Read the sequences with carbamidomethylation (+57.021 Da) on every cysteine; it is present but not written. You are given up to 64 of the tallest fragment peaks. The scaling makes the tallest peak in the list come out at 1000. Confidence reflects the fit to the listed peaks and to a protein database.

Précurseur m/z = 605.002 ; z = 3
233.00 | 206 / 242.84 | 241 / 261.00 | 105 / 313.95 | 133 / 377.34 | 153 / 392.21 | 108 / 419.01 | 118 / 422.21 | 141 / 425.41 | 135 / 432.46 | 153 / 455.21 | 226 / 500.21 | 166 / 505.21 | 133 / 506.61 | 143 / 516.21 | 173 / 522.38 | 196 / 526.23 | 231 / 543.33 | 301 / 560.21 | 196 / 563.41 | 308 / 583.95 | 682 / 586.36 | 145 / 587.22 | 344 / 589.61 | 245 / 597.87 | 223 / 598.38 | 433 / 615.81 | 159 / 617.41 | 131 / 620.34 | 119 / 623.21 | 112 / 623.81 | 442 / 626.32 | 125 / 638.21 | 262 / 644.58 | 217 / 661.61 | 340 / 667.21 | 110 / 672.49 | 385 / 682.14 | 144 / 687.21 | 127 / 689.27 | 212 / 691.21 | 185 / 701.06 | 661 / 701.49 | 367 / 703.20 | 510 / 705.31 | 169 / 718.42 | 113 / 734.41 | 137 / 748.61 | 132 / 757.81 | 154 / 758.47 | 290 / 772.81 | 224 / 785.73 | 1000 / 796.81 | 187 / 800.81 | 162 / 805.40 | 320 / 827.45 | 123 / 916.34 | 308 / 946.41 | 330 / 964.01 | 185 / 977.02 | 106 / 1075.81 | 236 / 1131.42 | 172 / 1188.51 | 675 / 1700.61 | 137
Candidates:
1. IEAVGLADQVQEIDGKK (0.99)
PTMs: none; Elemental formula: C78H133N21O28; Calculated mass: 1811.9629 Da; Bond coverage: 7 of 16; Source protein: Uncharacterized protein (dnm_066050, A0A975BS28); Taxon: Desulfonema magnum; Precursor neutral mass: 1811.984 Da; Residues whose order the peaks leave open: I1-E2, A3-V4, A7-Q9, V10-Q11, I13-K17
Ions assigned: 543.33 y5-17, 560.21 y5, 615.81 y11^2, 626.32 a7, 672.49 y12^2, 689.27 y6, 701.06 y13^2, 785.73 y15^2, 916.34 y8

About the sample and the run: Species sampled: Desulfonema magnum str. Montpellier. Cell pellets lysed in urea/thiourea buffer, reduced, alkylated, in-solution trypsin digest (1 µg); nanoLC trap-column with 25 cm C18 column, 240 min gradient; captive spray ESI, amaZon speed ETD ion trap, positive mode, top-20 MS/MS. Protease: trypsin. Data acquired on Bruker Daltonics amaZon series. MS2 resolution: low (0.5 m/z tolerance).